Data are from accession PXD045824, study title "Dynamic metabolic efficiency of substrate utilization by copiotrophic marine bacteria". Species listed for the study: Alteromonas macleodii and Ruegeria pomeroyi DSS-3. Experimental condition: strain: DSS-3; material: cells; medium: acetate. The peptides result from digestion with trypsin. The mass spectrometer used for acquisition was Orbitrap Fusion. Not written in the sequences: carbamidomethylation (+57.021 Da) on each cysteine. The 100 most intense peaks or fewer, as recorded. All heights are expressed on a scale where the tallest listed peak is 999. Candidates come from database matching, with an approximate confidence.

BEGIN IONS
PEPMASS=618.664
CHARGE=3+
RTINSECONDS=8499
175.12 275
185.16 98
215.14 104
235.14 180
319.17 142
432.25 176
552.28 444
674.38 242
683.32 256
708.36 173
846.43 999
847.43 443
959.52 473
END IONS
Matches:
- PNPTAAMLVIGDEILSGR [fairly confident, 90%]
Mods: none; Chemical formula: C80H136N22O26S; Calculated mass: 1852.9717 Da; Intensity explained: 86%; Bonds covered: 8 of 17; Protein: Molybdenum cofactor biosynthesis domain protein (SPO3759, Q5LM04); Location: 2-19; Precursor neutral mass: 1852.970 Da; Order not shown by the fragments: P1-A6, L8-V9, G11-D12, E13-I14, S16-G17
Explained peaks:
846.43 y(8)
959.52 y(9)
552.28 b(6)
847.43 y(8) iso1
175.12 y(1)
683.32 b(7)
674.38 y(6)
432.25 y(4)
319.17 y(3)